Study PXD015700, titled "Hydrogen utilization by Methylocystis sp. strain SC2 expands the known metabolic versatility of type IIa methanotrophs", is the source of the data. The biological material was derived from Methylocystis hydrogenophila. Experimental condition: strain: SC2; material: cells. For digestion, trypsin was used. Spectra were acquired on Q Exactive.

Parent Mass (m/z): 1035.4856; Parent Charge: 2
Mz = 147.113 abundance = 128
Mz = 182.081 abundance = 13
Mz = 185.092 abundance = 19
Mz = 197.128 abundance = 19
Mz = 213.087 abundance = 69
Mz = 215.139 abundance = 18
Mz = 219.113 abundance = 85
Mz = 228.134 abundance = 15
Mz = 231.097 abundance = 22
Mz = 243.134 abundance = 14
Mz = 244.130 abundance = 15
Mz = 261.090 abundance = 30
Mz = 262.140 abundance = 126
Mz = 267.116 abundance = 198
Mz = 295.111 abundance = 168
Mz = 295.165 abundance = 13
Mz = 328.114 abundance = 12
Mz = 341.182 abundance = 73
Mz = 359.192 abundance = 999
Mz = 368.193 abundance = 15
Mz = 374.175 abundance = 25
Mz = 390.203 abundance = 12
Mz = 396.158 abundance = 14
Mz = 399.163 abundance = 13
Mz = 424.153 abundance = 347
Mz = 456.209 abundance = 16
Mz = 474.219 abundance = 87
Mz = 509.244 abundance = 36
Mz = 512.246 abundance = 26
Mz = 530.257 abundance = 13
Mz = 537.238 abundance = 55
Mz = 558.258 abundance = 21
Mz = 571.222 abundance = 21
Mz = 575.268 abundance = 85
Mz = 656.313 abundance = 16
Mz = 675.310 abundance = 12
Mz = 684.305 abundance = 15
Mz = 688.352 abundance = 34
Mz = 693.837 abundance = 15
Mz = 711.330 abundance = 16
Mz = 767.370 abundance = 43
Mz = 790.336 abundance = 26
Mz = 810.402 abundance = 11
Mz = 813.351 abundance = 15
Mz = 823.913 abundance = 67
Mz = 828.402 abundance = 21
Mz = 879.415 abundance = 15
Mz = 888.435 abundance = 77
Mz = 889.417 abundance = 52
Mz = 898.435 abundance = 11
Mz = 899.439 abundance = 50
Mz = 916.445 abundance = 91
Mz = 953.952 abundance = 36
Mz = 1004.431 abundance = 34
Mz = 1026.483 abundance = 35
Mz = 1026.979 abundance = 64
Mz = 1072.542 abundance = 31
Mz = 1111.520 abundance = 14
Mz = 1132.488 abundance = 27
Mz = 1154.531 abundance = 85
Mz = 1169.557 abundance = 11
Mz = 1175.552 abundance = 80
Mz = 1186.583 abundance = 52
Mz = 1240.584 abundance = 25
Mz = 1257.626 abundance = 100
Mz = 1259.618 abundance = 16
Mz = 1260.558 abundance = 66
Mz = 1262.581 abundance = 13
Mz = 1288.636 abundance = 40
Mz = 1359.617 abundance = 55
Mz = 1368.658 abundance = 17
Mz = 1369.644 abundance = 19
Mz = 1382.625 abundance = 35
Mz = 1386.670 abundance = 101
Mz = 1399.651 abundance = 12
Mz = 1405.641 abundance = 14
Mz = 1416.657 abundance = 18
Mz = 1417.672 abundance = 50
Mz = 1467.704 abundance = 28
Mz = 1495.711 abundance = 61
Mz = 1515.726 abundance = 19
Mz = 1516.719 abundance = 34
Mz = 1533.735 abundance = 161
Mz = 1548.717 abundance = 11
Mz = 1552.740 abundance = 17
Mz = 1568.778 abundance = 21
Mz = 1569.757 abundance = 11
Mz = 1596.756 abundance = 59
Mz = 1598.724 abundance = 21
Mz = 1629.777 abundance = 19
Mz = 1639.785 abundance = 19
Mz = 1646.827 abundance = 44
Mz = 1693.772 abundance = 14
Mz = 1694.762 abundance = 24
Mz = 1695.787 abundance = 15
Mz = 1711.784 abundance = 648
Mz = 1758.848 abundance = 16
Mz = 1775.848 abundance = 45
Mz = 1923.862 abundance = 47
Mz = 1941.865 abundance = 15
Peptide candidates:
* YMEIFEANRPMLTDPDK (99%)
Elemental formula: C91H140N22O29S2; Calculated monoisotopic mass: 2068.9598 Da; Precursor error: -1.5 ppm; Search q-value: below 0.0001; Neutral mass: 2068.957 Da
Labelled peaks: 359.192 [y3]; 1711.784 [b14]; 424.153 [b3]; 267.116 [a2]; 295.111 [b2]; 1533.735 [y13]; 147.113 [y1]; 262.140 [y2]; 1386.670 [y12]; 1257.626 [y11]; 916.445 [y8]; 474.219 [y4]; 1154.531 [b9]; 575.268 [y5]; 888.435 [y15(2+)]; 341.182 [y3-18]; 213.087 [internal DP]; 823.913 [y14(2+)]; 1026.979 [precursor-17(2+)]; 1495.711 [b12]; 1596.756 [b13]; 537.238 [b4]; 1186.583 [y10]; 1923.862 [b16]; 1775.848 [y15]; 1646.827 [y14]; 767.370 [y13(2+)]; 509.244 [a4]; 953.952 [y16(2+)]; 1026.483 [precursor-18(2+)]; 1382.625 [b11]; 688.352 [y6]; 1516.719 [y13-17]; 1072.542 [y9]; 261.090 [internal ME]; 1467.704 [a12]; 374.175 [internal MEI]; 1694.762 [b14-17]; 558.258 [internal PMLTD]; 1369.644 [y12-17]; 197.128 [internal LT-18]; 1515.726 [y13-18]; 185.092 [internal DP-28]; 215.139 [internal LT]; 1368.658 [y12-18]; 456.209 [y4-18]; 656.313 [a5]; 1758.848 [y15-17]; 684.305 [b5]; 693.837 [y12(2+)]; 813.351 [b6]; 244.130 [y2-18]; 1693.772 [b14-18]; 243.134 [internal EI]; 396.158 [a3]; 328.114 [internal DPD]; 390.203 [internal EIF]; 1169.557 [y10-17]; 898.435 [y8-18]